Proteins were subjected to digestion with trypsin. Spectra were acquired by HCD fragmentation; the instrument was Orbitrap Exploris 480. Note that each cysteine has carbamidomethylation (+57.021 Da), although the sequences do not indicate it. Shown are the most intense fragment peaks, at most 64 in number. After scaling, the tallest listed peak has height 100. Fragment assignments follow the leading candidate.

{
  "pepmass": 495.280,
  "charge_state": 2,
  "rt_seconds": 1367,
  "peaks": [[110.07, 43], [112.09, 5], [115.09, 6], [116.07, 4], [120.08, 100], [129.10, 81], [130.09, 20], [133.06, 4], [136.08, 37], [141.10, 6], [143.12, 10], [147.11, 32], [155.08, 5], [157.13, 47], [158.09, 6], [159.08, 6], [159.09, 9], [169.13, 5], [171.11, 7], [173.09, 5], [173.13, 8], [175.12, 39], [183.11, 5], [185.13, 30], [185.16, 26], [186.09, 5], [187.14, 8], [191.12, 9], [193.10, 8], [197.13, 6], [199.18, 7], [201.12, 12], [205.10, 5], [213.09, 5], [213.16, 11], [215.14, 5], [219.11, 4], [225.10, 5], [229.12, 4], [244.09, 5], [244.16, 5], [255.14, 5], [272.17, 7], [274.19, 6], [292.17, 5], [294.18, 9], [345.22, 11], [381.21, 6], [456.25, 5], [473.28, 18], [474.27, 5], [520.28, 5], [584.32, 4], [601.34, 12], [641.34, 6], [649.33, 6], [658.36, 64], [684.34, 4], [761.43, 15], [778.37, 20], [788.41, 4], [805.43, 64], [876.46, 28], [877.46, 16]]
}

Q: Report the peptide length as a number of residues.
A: Residue count: 9.

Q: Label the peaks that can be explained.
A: 175.12: y(1)+ +R, 274.19: y(2)+ +V, 345.22: y(3)+ +A, 473.28: y(4)+ +Q, 601.34: y(5)+ +Q, 658.36: y(6)+ +G, 805.43: y(7)+ +F, 876.46: y(8)+ +A, 185.13: b(2)+ +LA, 158.09: y(1)-NH3+, 456.25: y(4)-NH3+, 584.32: y(5)-NH3+, 641.34: y(6)-NH3+, 157.13: a(2)+, 143.12: int. AV-CO, 171.11: int. AV, 186.09: int. GQ, 191.12: int. AF-CO, 205.10: int. FG, 219.11: int. AF, 112.09: imm. R-NH3, 120.08: imm. F

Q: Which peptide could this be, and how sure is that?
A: LAFGQQAVR
Posterior probability: 99%

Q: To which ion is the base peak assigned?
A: Peak at m/z 120.08, assigned imm. F: the immonium ion of phenylalanine.

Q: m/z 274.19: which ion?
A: m/z 274.19 is due to y(2)+, that is, the last 2 residues (VR), charge 1+.

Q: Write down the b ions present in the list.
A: b2.

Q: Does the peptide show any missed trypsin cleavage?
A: None present.